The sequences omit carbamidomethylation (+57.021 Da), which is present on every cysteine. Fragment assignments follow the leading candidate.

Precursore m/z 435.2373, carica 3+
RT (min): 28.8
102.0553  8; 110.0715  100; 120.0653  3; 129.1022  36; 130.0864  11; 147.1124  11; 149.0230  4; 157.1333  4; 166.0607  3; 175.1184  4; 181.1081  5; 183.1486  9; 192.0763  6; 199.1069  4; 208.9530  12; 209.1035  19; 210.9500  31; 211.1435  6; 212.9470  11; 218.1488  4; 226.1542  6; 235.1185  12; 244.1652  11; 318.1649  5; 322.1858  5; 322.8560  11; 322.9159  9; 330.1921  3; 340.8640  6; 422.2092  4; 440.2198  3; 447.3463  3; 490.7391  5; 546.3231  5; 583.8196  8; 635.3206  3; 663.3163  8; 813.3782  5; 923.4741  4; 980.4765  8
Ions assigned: 147.1124 is y1; 244.1652 is y2; 546.3231 is y5; 422.2092 is y7++; 583.8196 is y10++; 235.1185 is b2; 129.1022 is y1-H2O; 130.0864 is y1-NH3; 226.1542 is y2-H2O; 330.1921 is b3-H2O; 110.0715 is imm H
Suggested sequence: HPLLCHSSKPK
Probability: 99%
Modifications: only the fixed ones
Formula: C57H94N18O15S
Mass error: +2.6 ppm
Intensity explained: 50%
Stretches of unproven order: C5-H6, S7-K9

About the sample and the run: The sample under study is from Homo sapiens. Proteolytic enzyme: trypsin. Peptides were fragmented with HCD.